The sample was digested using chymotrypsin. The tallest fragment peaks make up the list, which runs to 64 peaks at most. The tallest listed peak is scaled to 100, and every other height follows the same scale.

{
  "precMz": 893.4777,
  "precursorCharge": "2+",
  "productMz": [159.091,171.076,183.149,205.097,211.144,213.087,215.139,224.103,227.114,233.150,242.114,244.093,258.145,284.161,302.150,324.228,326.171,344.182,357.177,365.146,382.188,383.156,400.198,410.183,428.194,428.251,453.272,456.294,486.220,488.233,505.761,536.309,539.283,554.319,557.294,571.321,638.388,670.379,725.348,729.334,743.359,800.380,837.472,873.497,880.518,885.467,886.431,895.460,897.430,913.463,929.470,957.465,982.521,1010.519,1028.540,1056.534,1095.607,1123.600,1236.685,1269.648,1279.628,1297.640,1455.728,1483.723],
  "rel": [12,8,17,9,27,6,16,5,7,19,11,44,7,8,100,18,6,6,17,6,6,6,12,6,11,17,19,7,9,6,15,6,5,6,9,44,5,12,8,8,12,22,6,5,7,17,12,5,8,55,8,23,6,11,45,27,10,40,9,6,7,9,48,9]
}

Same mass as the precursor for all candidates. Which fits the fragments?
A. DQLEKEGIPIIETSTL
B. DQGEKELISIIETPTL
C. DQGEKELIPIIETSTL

A, sequence DQLEKEGIPIIETSTL. In terms of matched b and y ions, the counts are 12 for A, 6 for B and 9 for C.

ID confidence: 99%
Ions assigned: y2 at 233.150 | y8 at 873.497 | b2 at 244.093 | b3 at 357.177 | b4 at 486.220 | b6 at 743.359 | b7 at 800.380 | b8 at 913.463 | b9 at 1010.519 | b9^2 at 505.761 | b10 at 1123.600 | b11 at 1236.685 | y2-H2O at 215.139 | b6-H2O at 725.348 | b8-H2O at 895.460 | a8 at 885.467 | a9 at 982.521 | a10 at 1095.607 | int(IPI) at 324.228 | int(IET-H2O) at 326.171 | int(IET) at 344.182 | int(KEGI) at 428.251 | int(PIIE) at 453.272 | int(PIIET) at 554.319